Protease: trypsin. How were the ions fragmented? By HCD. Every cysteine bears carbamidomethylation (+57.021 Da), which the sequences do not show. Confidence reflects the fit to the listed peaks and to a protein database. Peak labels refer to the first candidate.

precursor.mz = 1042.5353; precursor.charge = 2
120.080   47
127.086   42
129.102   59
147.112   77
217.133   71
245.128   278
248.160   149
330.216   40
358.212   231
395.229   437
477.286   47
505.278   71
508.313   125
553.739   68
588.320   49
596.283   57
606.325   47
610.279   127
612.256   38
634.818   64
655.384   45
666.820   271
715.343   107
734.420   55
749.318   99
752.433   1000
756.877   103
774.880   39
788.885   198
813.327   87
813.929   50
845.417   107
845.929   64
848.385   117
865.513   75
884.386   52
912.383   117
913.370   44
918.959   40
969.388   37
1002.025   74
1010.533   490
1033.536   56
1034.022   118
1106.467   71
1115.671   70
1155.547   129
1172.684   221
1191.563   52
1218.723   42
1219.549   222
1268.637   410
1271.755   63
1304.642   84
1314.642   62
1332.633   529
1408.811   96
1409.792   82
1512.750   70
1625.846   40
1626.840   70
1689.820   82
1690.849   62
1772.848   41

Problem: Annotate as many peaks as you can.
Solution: [(147.112, "y1 +K"), (248.160, "y2 +T"), (395.229, "y3 +F"), (508.313, "y4 +I"), (655.384, "y5 +F"), (752.433, "y6 +P"), (865.513, "y7 +I"), (1115.671, "y9 +HL"), (1172.684, "y10 +G"), (1271.755, "y11 +V"), (1408.811, "y12 +H"), (813.327, "b8"), (912.383, "b9 +V"), (1106.467, "b11 +GH"), (553.739, "b11^2"), (1219.549, "b12 +L"), (610.279, "b12^2"), (1332.633, "b13 +I"), (666.820, "b13^2"), (715.343, "b14^2 +P"), (788.885, "b15^2 +F"), (1689.820, "b16 +I"), (845.417, "b16^2"), (918.959, "b17^2 +F"), (129.102, "y1-18"), (734.420, "y6-18"), (749.318, "b8-64"), (848.385, "b9-64"), (1155.547, "b12-64"), (1268.637, "b13-64"), (1314.642, "b13-18"), (1512.750, "b15-64"), (1625.846, "b16-64"), (127.086, "a2"), (1191.563, "a12"), (1304.642, "a13"), (1010.533, "prec-64^2"), (1033.536, "prec-18^2"), (1034.022, "prec-17^2"), (217.133, "int(PF-28)"), (245.128, "int(PF)"), (358.212, "int(IPF)"), (505.278, "int(PFIF)"), (606.325, "int(PFIFT)"), (120.080, "immonium F"), (1626.840, "b16-64 M+1")]

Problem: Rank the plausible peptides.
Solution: GPSSEAM[Oxidation]HVGHLIPFIFTK (very high, 99%)

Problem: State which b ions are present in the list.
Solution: b8, b9, b11, b12, b13, b14, b15, b16 and b17.